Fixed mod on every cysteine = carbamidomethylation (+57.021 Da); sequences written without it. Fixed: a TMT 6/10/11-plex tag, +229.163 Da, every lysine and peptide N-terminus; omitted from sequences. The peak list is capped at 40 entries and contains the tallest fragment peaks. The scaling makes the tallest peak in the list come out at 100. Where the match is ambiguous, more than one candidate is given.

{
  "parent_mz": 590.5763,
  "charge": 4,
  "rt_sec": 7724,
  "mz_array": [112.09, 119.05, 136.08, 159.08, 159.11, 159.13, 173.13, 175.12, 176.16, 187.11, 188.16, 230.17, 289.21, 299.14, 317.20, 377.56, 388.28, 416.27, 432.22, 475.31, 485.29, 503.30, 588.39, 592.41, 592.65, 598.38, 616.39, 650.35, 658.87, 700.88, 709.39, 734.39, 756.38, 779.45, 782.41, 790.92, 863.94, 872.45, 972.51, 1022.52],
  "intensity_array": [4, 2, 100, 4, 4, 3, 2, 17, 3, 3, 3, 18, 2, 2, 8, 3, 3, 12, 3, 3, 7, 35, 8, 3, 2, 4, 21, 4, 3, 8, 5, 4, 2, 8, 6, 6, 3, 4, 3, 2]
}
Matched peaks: y1 (175.12), y3 (432.22), y7^3 (377.56), y9^2 (658.87), y10^2 (709.39), y11^2 (790.92), y12^2 (872.45), y14^2 (972.51), b1 (317.20), b2 (416.27), b3 (503.30), b4 (616.39), b5 (779.45), y6-NH3 (756.38), y9-NH3^2 (650.35), y10-NH3^2 (700.88), y11-NH3^2 (782.41), y12-NH3^2 (863.94), b3-H2O (485.29), b4-H2O (598.38), a1 (289.21), a2 (388.28), a3 (475.31), a4 (588.39), internal-TG (159.08), internal-VS-CO (159.11), internal-VS (187.11), imm R-NH3 (112.09), imm Y (136.08), intact tag (230.17)
First choice: SVSLYYTGEKGQRQER (99%)
Modified residues: only the fixed ones
Chemical formula: C97[13C]8H169N27[15N]2O32
Share of listed intensity explained: 92%
Cleavages seen: 10 of 15
Organism: Mus musculus
Neutral mass: 2358.276 Da
Order taken from the database: G8-E9, K10-R13, Q14-E15

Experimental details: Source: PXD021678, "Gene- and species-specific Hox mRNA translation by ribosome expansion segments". Species: Mus musculus. The sample: strain: C3H/10T1/2; material: cell lysate; extract: 4xS1m aptamer RNA pulldown, RNase A eluate. Cleavage enzyme: trypsin. Fragmentation was carried out by HCD, with LTQ Orbitrap Elite as the instrument.